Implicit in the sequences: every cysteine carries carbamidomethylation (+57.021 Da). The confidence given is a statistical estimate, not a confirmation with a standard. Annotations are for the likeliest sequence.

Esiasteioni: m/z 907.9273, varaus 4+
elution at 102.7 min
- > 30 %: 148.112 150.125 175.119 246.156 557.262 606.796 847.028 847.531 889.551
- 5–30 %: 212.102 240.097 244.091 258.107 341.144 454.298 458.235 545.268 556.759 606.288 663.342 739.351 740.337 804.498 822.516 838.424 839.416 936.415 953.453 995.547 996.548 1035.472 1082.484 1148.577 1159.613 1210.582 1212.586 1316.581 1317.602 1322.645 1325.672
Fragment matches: 175.119 (y1 +R), 246.156 (y2 +A), 458.235 (y4 +PD), 545.268 (y5 +S), 739.351 (y7 +GH), 838.424 (y8 +V), 953.453 (y9 +D), 1082.484 (y10 +E), 1316.581 (y12 +SF), 936.415 (y9-17), 212.102 (int(PGG)), 244.091 (int(GGE)), 258.107 (int(ADA)), 341.144 (int(PGGE))
Assignment: (+32.06)-FLSEHPGGEEVLLEQAGADATESFEDVGHSPDAR (40%); none of these (60%)
Neutral mass: 3627.680 Da

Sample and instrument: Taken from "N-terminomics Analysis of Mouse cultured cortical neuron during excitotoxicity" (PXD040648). The sample analysed here came from Mus musculus. Protein cleavage by trypsin. Fragmentation was carried out by HCD, with LTQ Orbitrap as the instrument.